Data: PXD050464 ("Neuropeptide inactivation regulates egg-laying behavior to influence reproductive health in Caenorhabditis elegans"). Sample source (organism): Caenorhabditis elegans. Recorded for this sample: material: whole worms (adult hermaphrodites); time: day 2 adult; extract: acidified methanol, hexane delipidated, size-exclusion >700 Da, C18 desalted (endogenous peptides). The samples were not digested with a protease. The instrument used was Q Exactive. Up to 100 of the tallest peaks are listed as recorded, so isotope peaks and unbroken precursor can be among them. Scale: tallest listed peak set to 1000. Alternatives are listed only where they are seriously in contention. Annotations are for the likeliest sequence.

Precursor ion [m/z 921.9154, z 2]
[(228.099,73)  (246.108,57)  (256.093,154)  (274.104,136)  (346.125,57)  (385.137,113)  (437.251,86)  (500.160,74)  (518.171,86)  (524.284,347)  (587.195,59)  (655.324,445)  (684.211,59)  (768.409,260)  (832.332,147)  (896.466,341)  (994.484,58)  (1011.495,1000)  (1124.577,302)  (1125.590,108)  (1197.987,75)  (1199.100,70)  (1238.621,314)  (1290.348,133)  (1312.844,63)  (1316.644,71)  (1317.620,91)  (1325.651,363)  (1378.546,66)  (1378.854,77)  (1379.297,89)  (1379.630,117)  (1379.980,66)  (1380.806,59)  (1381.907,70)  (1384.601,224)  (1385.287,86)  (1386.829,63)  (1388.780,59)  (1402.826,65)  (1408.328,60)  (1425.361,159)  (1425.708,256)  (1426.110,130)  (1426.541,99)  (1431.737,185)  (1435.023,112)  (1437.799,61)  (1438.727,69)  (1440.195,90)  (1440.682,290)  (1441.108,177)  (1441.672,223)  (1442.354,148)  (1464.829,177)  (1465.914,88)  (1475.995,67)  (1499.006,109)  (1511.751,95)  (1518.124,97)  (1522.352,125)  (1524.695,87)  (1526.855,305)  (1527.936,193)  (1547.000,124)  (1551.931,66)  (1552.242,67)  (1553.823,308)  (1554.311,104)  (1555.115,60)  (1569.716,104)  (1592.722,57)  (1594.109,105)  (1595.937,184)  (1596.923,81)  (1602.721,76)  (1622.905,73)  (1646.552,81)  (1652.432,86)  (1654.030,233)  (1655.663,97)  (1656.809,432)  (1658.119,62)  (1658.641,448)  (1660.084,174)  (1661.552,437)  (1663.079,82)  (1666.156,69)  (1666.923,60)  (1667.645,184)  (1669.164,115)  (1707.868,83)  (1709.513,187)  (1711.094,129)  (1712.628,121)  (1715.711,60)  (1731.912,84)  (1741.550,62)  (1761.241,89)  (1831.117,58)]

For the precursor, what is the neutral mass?
By the relation M = (m/z − 1.00728) × 2, M is 1841.816 Da.

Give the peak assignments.
y3 +RVY at 437.251 | y4 +S at 524.284 | y5 +M at 655.324 | y6 +L at 768.409 | y7 +Q at 896.466 | y8 +D at 1011.495 | y9 +I at 1124.577 | y10 +N at 1238.621 | y11 +S at 1325.651 | y12 +D at 1440.682 | y13 +E at 1569.716 | b3 +DGT at 274.104 | b5 +ED at 518.171 | b8 +SNI at 832.332 | b3-H2O at 256.093 | b4-H2O at 385.137 | b5-H2O at 500.160 | b6-H2O at 587.195 | a3 at 246.108 | internal TED at 346.125 | y9 iso1 at 1125.590

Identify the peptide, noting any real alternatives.
* DGTEDSNIDQLMSRVY | 99%

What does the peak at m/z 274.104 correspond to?
The ion b3 gives the peak at m/z 274.104; it corresponds to the first 3 residues (DGT), charge 1+.

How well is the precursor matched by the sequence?
A theoretical m/z of 921.9124 puts the error at +3.3 ppm.

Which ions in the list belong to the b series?
b3, b5 and b8.